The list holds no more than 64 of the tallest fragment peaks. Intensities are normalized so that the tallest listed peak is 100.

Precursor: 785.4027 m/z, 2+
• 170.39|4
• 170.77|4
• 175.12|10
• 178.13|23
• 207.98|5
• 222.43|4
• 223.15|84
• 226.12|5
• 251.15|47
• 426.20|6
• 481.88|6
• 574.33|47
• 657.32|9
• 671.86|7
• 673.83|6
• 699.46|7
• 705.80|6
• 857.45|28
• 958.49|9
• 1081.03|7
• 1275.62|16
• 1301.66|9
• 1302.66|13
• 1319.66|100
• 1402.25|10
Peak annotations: 1319.66 y13+, 223.15 a2+, 574.33 y6+, 251.15 b2+, 857.45 y9+, 175.12 y1+, 958.49 y10+, 426.20 int(PADAA)
Candidate peptides: {"HLPTYTPADAAVASR": "90%"}
Mods: none; Theoretical neutral mass: 1568.7947 Da; Share of listed intensity explained: 70%; Bonds covered: 5 of 14; Source protein: Transketolase (MMYC01_200365, A0A175WHS9); Protein positions: 345-359; Taxon: Madurella mycetomatis; Measured neutral mass: 1568.791 Da; Residues whose order the peaks leave open: H1-L2, P3-Y5, P7-D9, A10-S14

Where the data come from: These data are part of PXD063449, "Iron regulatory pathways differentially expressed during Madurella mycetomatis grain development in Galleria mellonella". Sample organism: Madurella mycetomatis. Sample conditions: strain: MM55; material: mycelia; treatment: iron limitation; time: 7 days; medium: iron-deplete yeast nitrogen base with glucose and glutamine, pH 6.5; extract: SDS lysate, FASP tryptic digest. Proteins were subjected to digestion with trypsin. Note that the data were acquired on Q Exactive with HCD fragmentation.